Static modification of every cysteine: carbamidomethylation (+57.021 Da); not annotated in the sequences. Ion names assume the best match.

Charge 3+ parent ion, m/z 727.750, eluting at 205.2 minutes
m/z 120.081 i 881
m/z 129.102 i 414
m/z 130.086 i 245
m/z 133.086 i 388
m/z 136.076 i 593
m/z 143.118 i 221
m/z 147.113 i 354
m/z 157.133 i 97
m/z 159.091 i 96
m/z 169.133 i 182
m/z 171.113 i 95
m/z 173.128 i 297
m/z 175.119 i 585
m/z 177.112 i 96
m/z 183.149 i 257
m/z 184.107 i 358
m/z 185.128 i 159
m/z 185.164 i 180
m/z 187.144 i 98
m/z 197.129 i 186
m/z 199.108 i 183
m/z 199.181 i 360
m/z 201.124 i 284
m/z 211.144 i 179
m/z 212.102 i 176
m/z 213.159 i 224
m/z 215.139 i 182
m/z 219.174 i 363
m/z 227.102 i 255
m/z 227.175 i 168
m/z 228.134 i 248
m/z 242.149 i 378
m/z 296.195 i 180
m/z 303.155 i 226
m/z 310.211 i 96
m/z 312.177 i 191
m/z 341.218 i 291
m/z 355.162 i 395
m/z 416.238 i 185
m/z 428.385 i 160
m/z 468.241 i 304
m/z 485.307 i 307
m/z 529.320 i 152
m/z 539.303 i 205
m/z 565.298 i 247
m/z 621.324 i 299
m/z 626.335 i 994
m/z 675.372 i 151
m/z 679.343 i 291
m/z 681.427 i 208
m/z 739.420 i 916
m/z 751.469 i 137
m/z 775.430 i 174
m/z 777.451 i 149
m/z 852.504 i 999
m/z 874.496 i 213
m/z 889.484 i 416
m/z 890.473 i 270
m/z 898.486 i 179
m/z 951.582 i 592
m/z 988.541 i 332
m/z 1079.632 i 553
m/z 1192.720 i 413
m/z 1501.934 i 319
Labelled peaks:
175.119,y1 +R
312.177,y2 +H
539.303,y4 +QV
626.335,y5 +S
739.420,y6 +L
852.504,y7 +L
951.582,y8 +V
1079.632,y9 +Q
1192.720,y10 +L
1501.934,y13 +PIV
751.469,y13(2+)
212.102,b2 +NP
679.343,b6
889.484,b8 +PI
988.541,b9 +V
184.107,a2
310.211,internal-PIV
341.218,internal-VLQ
355.162,internal-PEQ
565.298,internal-PPEQL
Ranked matches:
#1 NPPEQLPIVLQVLLSQVHR isolated at M+1	fairly high
#2 NPPEQ[+0.9840]LPIVLQVLLSQVHR	very low
Modified residues: none | Calculated monoisotopic mass: 2179.2477 Da | Intensity explained: 44% | Cleavages seen: 12 of 18 | Source protein: Regulatory-associated protein of mTOR (RPTOR, Q8N122) | Protein positions: 428-446 | Taxon: Homo sapiens | Measured neutral mass: 2180.228 Da (M+1 peak)

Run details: Sampled organism(s): Homo sapiens. Sample details: run type: fraction series; strain: HEK293; material: cells; dose: 250 µg peptide; fraction: 06. Proteolysis: trypsin. Ion dissociation was performed by HCD.